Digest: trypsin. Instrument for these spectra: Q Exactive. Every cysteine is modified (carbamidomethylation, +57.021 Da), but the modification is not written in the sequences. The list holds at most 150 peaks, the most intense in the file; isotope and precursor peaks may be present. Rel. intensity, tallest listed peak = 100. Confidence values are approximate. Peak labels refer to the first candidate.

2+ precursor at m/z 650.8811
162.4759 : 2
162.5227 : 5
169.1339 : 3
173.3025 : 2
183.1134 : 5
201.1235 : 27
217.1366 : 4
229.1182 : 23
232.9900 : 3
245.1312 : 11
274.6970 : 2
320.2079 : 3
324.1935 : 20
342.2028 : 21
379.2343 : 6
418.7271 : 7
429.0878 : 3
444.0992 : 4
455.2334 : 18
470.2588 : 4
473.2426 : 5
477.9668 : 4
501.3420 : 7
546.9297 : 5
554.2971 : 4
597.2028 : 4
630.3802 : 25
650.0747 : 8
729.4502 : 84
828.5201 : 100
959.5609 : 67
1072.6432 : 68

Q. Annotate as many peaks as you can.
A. 828.5201 -> y7, 729.4502 -> y6, 1072.6432 -> y9, 959.5609 -> y8, 201.1235 -> a2, 630.3802 -> y5, 229.1182 -> b2, 342.2028 -> b3, 324.1935 -> b3-H2O, 455.2334 -> b4-H2O, 245.1312 -> int LM, 501.3420 -> y4, 473.2426 -> b4, 554.2971 -> b5-H2O, 217.1366 -> int LM-CO, 470.2588 -> int VEQL

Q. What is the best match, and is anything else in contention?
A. {"EVLMVVEQLLK": "confident"}

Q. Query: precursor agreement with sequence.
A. Calculated m/z: 650.8809; error: +0.3 ppm.

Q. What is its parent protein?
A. Prosaposin-like isoform X1 (LOC113113018, A0A6P6QNF9, Carassius auratus), residues 66 to 76.